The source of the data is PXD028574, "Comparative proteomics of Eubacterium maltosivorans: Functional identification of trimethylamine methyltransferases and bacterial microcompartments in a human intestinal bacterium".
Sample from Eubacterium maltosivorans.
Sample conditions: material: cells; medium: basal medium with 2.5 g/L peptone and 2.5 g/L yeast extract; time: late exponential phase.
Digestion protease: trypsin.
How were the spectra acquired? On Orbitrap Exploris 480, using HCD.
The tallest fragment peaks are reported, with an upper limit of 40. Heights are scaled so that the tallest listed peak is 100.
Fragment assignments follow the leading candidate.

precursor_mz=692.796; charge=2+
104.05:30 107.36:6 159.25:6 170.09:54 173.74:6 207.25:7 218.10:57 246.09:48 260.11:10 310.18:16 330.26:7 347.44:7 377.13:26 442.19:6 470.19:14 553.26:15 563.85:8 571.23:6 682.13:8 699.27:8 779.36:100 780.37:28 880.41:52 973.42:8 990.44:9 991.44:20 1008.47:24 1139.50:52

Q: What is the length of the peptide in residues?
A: Peptide length = 11 residues.

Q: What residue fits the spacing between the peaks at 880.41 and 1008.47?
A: Delta = 128.06; match: glutamine (Q) (residue mass 128.06).

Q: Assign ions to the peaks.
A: y2 (310.18) | y4 (553.26) | y6 (779.36) | y7 (880.41) | y8 (1008.47) | y9 (1139.50) | b2 (246.09) | b3 (377.13) | y8-NH3 (991.44) | a2 (218.10) | internal MQ (260.11) | internal PENE (470.19) | M immonium (104.05)

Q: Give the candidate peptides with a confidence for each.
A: NMMQTPENEYK
Confidence in the match: 99%

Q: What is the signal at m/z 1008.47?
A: What appears at m/z 1008.47 is y8, namely the last 8 residues (QTPENEYK), charge 1+.

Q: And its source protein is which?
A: Stage 0 sporulation protein A homolog (CPZ25_001670, A0A4P9C3X5), residues 140 to 150.